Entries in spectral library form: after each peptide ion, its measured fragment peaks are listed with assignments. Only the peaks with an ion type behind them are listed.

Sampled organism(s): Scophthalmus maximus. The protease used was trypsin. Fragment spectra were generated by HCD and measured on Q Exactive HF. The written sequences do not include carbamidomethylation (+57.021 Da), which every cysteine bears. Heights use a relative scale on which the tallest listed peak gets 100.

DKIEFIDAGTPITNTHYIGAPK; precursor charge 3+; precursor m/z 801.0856
129.102	54	y1-H2O
226.119	46	b2-H2O
226.154	12	y2-H2O
244.129	55	b2
244.165	60	y2
339.203	23	b3-H2O
357.214	39	b3
372.226	21	y4
390.203	12	int(IEF)
485.309	14	y5
486.252	24	b4
551.288	22	y10++
633.324	25	b5
647.847	17	y12-NH3++
648.368	22	y6
656.356	100	y12++
735.389	14	y14++
746.410	23	b6
770.905	12	y15++
785.430	21	y7
795.414	29	precursor-NH3+++
819.418	11	y16-H2O++
828.421	30	y16++
861.436	14	b7
884.965	18	y17++
886.479	18	y8
958.501	19	y18++
958.995	25	y18++ isotope
1000.526	24	y9
1023.020	21	y19++
1023.519	31	y19++ isotope
1072.530	16	b10-H2O
1090.544	28	b10
1101.568	44	y10
1311.704	98	y12
Conf.: 99%

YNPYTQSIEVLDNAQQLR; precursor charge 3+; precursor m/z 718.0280
136.076	57	Imm-Y
175.119	22	y1
201.123	9	int(SI)
229.118	10	int(EV)
233.129	11	int(PY-CO)
250.119	9	a2
261.087	14	b2-NH3
261.124	8	int(PY)
278.113	38	b2
288.203	12	y2
362.171	7	int(PYT)
416.261	16	y3
490.230	12	int(PYTQ)
544.321	29	y4
577.259	9	int(PYTQS)
615.357	23	y5
729.399	44	y6
767.334	7	b6
827.399	16	y7-NH3
836.355	12	b7-H2O
844.427	100	y7
854.365	13	b7
929.477	7	y16-NH3++
937.985	10	y16++
940.486	11	y8-NH3
957.510	64	y8
1056.577	24	y9
1096.495	16	b9
1168.599	8	y10-NH3
1185.620	30	y10
1195.562	7	b10
1385.747	7	y12
Conf.: 99%